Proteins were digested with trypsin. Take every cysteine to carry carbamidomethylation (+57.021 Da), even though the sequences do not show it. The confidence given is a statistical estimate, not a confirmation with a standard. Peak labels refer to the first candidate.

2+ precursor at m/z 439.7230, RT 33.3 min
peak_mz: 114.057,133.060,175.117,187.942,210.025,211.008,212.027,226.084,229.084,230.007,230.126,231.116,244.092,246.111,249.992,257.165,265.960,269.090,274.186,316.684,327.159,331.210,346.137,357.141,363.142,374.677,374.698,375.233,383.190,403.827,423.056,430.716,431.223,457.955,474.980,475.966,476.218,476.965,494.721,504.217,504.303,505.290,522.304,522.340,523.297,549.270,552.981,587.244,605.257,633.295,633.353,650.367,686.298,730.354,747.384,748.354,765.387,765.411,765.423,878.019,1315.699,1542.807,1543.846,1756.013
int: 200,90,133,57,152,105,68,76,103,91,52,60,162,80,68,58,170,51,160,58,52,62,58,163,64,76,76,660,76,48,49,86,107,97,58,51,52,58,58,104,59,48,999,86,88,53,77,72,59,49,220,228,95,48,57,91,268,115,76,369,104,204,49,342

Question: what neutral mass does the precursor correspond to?
A neutral mass of 877.431 Da follows from (m/z − 1.00728) × 2.

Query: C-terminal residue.
Arginine, written R.

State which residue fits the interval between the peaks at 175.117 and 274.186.
Spacing 99.069 -> valine (V), residue mass 99.068.

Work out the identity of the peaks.
114.06 b1 | 175.12 y1 | 229.08 b2 | 244.09 int DQ | 257.17 y2-NH3 | 274.19 y2 | 316.68 y5-H2O²⁺ | 357.14 b3 | 374.68 y6-NH3²⁺ | 375.23 y3 | 430.72 prec-H2O²⁺ | 476.22 a4 | 504.22 b4 | 504.30 y4-H2O | 522.30 y4 | 587.24 b5-H2O | 605.26 b5 | 650.37 y5 | 747.38 y6-H2O | 748.35 y6-NH3 | 765.39 y6

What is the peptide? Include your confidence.
(ac)-ADQFTVR
How sure: secure

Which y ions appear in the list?
y1, y2, y3, y4, y5 and y6.